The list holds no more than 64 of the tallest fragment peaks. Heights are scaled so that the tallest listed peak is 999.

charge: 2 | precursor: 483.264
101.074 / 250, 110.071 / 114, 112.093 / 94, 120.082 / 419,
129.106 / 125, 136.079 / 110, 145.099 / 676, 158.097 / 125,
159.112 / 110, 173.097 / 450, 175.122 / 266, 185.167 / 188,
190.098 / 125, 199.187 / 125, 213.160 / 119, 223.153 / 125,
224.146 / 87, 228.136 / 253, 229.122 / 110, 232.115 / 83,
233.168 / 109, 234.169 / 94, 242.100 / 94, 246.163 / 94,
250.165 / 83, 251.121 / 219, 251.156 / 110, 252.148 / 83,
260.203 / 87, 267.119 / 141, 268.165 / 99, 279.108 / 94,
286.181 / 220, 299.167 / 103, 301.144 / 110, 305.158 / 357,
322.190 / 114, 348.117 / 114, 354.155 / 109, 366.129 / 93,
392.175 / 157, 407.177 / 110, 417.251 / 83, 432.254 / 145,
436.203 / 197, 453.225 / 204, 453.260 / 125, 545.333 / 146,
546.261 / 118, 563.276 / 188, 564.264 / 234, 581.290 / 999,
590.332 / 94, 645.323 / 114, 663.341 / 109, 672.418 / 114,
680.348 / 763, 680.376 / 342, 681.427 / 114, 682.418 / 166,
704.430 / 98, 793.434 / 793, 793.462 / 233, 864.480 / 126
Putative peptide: TALVQMFR
How sure: firm, 99%
Formula: C43H72N12O11S; Monoisotopic mass: 964.5164 Da; Source protein: Intraflagellar transport protein 27 homolog (Ift27, Q9D0P8); Position in protein: 19-26; Protein's organism: Mus musculus; Neutral mass: 964.513 Da; Order not fixed by the main ion series: none
Explained peaks:
101.074 / 250 "unknown", 110.071 / 114 "unknown", 112.093 / 94 "unknown", 120.082 / 419 "imm F",
129.106 / 125 "unknown", 136.079 / 110 "unknown", 145.099 / 676 "a2", 158.097 / 125 "unknown",
159.112 / 110 "unknown", 173.097 / 450 "unknown", 175.122 / 266 "y1", 185.167 / 188 "int. LV-CO",
190.098 / 125 "unknown", 199.187 / 125 "unknown", 213.160 / 119 "int. LV", 223.153 / 125 "unknown",
224.146 / 87 "unknown", 228.136 / 253 "int. VQ", 229.122 / 110 "unknown", 232.115 / 83 "unknown",
233.168 / 109 "unknown", 234.169 / 94 "unknown", 242.100 / 94 "unknown", 246.163 / 94 "unknown",
250.165 / 83 "unknown", 251.121 / 219 "unknown", 251.156 / 110 "unknown", 252.148 / 83 "unknown",
260.203 / 87 "unknown", 267.119 / 141 "unknown", 268.165 / 99 "b3-H2O", 279.108 / 94 "unknown",
286.181 / 220 "b3", 299.167 / 103 "unknown", 301.144 / 110 "unknown", 305.158 / 357 "y2-NH3",
322.190 / 114 "y2", 348.117 / 114 "unknown", 354.155 / 109 "unknown", 366.129 / 93 "unknown",
392.175 / 157 "unknown", 407.177 / 110 "int. QMF", 417.251 / 83 "unknown", 432.254 / 145 "unknown",
436.203 / 197 "y3-NH3", 453.225 / 204 "y3", 453.260 / 125 "unknown", 545.333 / 146 "unknown",
546.261 / 118 "unknown", 563.276 / 188 "y4-H2O", 564.264 / 234 "y4-NH3", 581.290 / 999 "y4",
590.332 / 94 "unknown", 645.323 / 114 "unknown", 663.341 / 109 "y5-NH3", 672.418 / 114 "unknown",
680.348 / 763 "y5", 680.376 / 342 "unknown", 681.427 / 114 "unknown", 682.418 / 166 "unknown",
704.430 / 98 "unknown", 793.434 / 793 "y6", 793.462 / 233 "unknown", 864.480 / 126 "y7"

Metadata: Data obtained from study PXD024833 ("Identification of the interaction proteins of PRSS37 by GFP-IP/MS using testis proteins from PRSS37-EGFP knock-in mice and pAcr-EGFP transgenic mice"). The analysed material came from Mus musculus. The study seeks interaction partners of the testis serine protease PRSS37. GFP immunoprecipitations from testis lysates of PRSS37-EGFP knock-in heterozygous mice (three) were compared with those from pAcr-EGFP transgenic mice (three), which served as negative controls for nonspecific binding to anti-GFP beads. Recorded for this sample: material: testis; genotype: PRSS37-EGFP knock-in heterozygous; extract: anti-GFP immunoprecipitation. Proteins were cut into peptides with trypsin. The data come from TripleTOF 5600.